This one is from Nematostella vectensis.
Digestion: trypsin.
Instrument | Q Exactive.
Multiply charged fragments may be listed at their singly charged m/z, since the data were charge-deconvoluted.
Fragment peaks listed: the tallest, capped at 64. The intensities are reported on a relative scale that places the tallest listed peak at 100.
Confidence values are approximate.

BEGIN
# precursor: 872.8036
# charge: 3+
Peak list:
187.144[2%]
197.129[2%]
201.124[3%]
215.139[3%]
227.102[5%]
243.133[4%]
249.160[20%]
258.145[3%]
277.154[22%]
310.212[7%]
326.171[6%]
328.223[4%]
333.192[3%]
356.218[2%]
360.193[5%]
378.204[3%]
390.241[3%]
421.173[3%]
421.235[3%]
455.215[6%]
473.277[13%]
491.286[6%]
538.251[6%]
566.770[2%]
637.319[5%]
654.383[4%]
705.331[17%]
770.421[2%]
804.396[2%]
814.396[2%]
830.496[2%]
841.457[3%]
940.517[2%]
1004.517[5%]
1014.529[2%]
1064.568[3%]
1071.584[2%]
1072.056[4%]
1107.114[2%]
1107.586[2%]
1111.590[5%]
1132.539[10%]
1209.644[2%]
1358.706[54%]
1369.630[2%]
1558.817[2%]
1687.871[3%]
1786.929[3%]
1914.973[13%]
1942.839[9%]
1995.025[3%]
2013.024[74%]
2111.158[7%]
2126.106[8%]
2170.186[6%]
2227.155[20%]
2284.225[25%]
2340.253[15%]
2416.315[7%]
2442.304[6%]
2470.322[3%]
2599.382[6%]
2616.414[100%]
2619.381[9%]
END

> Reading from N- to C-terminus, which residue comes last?
Arginine (R)

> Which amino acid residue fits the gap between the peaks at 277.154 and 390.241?
Delta = 113.087; match: leucine or isoleucine (L/I) (residue mass 113.084).

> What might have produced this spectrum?
IYITLPEVETVPKESLVPNFGDR
How sure: near certain
Other contenders: nothing close

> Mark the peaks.
int(IT-CO) = 187.144; int(VP) = 197.129; int(TV) = 201.124; int(IT) = 215.139; int(PE) = 227.102; a2 = 249.160; int(KE) = 258.145; b2 = 277.154; int(LVP) = 310.212; int(PEV) = 326.171; int(ITL) = 328.223; int(YIT-H2O) = 360.193; int(YIT) = 378.204; b3 = 390.241; int(PEVE) = 455.215; b4-H2O = 473.277; b4 = 491.286; int(PKESLV) = 654.383; y6 = 705.331; y7 = 804.396; b15-H2O^2 = 841.457; y9 = 1004.517; y12 = 1358.706; y14 = 1558.817; y15 = 1687.871; y16 = 1786.929; y18-H2O = 1995.025; y18 = 2013.024; y19 = 2126.106; y20 = 2227.155; y21 = 2340.253; b22 = 2442.304

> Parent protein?
Calcyclin-binding protein (NEMVEDRAFT_v1g166897, A7S627), residues 92 to 114.

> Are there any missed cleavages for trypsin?
Missed sites: 1, after K13.

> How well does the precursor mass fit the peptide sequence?
Error in ppm: +1.6 (calculated m/z 872.8022).